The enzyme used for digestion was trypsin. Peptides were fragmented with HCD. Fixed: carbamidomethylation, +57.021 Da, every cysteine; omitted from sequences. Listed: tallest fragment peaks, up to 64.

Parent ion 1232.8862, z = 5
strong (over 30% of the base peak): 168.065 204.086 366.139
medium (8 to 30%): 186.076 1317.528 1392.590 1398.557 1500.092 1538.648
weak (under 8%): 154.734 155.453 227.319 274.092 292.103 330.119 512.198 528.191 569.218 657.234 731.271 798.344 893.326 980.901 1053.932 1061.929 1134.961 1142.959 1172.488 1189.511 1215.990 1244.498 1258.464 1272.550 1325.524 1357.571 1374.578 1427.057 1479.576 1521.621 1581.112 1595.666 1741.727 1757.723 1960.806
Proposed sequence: no peptide assigned
Neutral mass: 6159.395 Da